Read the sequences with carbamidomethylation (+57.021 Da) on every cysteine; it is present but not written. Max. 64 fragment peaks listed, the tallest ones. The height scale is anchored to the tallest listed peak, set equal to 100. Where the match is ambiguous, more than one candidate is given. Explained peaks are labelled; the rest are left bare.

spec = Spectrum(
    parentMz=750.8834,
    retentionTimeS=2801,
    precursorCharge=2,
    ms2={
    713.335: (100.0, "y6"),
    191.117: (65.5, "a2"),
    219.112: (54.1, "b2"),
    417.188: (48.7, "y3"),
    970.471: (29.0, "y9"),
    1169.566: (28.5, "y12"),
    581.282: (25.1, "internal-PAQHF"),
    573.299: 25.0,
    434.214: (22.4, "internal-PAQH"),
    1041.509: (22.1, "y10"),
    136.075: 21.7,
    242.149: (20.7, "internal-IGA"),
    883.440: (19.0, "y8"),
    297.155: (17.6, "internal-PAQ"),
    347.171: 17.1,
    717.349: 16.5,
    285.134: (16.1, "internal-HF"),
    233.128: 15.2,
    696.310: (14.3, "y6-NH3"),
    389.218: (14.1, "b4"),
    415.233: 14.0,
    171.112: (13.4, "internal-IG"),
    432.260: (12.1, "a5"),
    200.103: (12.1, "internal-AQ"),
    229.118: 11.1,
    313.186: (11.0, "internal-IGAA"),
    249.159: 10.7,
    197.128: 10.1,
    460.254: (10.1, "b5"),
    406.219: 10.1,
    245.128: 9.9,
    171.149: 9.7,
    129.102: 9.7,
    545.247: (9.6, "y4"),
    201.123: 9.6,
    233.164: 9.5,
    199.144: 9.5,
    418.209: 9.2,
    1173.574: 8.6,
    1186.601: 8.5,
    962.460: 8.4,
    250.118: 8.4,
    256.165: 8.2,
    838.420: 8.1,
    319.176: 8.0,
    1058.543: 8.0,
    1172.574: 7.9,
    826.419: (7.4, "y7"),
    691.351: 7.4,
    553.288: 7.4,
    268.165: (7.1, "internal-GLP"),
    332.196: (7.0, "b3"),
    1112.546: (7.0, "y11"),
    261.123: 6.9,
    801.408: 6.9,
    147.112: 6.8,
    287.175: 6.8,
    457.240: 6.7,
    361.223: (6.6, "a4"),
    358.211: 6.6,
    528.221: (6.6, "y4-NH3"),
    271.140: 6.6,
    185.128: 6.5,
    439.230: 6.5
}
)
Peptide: AFIGAASGLPAQHFN
Conf.: near certain
Other candidates: none in contention
PTMs: none | Formula: C69H101N19O19 | Theoretical neutral mass: 1499.7521 Da | Precursor mass error: +0.1 ppm | Matched intensity: 62% | Bond coverage: 10 of 14 | Measured neutral mass: 1499.752 Da | Order not shown by the fragments: A1-F2, P10-A11, H13-N15

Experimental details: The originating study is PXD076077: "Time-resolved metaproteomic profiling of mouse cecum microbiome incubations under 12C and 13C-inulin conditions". Mouse cecal microbial communities were incubated anaerobically in diluted medium with inulin, either unlabeled or uniformly 13C-labeled, to trace substrate assimilation into proteins by proteomic stable isotope probing. Samples were taken over a 24-hour time course (0–24 h) with biological replicates and analysed by label-free metaproteomics. enzyme=trypsin. Instrument: Orbitrap Fusion; fragmentation: HCD.